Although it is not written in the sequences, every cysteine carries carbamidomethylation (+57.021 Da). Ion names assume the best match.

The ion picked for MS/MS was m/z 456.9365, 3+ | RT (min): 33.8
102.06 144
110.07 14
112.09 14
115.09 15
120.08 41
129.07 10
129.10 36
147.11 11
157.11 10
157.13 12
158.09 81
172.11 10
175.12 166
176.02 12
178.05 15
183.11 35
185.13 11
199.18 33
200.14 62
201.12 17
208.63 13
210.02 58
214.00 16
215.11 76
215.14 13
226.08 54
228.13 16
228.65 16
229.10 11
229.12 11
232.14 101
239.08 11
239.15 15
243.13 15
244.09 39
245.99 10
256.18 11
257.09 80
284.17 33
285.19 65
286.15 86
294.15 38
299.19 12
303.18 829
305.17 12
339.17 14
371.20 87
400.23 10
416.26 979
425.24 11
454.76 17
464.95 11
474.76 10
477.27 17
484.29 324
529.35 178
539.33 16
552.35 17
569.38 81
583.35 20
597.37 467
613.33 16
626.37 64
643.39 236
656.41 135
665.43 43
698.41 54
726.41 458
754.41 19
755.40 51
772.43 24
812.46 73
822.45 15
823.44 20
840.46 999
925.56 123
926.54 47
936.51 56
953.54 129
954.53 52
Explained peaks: y1 +R 175.12 | y2 +G 232.14 | y3 +A 303.18 | y4 +L 416.26 | y4^2+ 208.63 | y5 +L 529.35 | y6 +N 643.39 | y7 +E 772.43 | b2 +VR 256.18 | b3 +D 371.20 | b4 +L 484.29 | b5 +L 597.37 | b5^2+ 299.19 | b6 +E 726.41 | b7 +N 840.46 | b8 +L 953.54 | b8^2+ 477.27 | y1-H2O 157.11 | y1-NH3 158.09 | y2-NH3 215.11 | y3-NH3 286.15 | y6-NH3 626.37 | y7-NH3 755.40 | b2-NH3 239.15 | b2-NH3^2+ 120.08 | b7-H2O 822.45 | b8-NH3 936.51 | a6 698.41 | a7 812.46 | int. AG 129.07 | int. LA-CO 157.13 | int. LA 185.13 | int. NL-CO 200.14 | int. DL-CO 201.12 | int. EN-H2O 226.08 | int. NL 228.13 | int. DL 229.12 | int. LE 243.13 | int. EN 244.09 | E immonium 102.06 | R-NH3 immonium 112.09
Sequence: VRDLLENLLAGR (confident)
Calculated monoisotopic mass: 1367.7885 Da
Precursor mass error: -0.6 ppm
Intensity explained: 83%
Bonds covered: 10 of 11
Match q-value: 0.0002
Residues whose order the peaks leave open: V1-R2

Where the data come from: Biological source: Acanthamoeba castellanii str. Neff. Experimental condition: strain: Neff; material: purified mature cyst walls. Protease: trypsin.